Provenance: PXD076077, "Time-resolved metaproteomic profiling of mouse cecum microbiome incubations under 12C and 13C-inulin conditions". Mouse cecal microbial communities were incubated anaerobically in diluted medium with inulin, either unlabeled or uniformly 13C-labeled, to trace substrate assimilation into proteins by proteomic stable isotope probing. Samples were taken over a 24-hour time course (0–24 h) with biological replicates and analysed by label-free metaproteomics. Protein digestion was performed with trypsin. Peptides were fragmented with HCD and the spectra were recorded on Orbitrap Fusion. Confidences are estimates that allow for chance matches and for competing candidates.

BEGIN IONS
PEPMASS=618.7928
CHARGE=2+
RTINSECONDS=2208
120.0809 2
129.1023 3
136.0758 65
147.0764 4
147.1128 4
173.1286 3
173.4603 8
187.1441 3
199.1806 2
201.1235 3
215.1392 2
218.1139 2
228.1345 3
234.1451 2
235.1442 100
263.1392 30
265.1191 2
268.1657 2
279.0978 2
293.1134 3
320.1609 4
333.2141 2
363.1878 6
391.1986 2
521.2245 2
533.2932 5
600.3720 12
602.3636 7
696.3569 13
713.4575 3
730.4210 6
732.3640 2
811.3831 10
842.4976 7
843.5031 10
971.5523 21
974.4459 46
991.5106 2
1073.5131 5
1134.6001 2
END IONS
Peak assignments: 147.1128 [y1+], 363.1878 [y3+], 533.2932 [y5+], 696.3569 [y6+], 811.3831 [y7+], 974.4459 [y8+], 1073.5131 [y9+], 263.1392 [b2+], 129.1023 [y1-H2O+], 235.1442 [a2+], 187.1441 [int. LT-CO], 215.1392 [int. LT], 279.0978 [int. YD], 136.0758 [immonium Y]
Peptide: YVYDYGLTDK
Confidence in the match: 0.99
Close rivals: none in contention
Modified residues: none | Formula: C58H81N11O19 | Precursor mass error: +0.0 ppm | Intensity explained: 71% | Backbone bonds with an ion: 7 of 9 | Neutral mass: 1235.571 Da | Order not shown by the fragments: G6-L7, T8-D9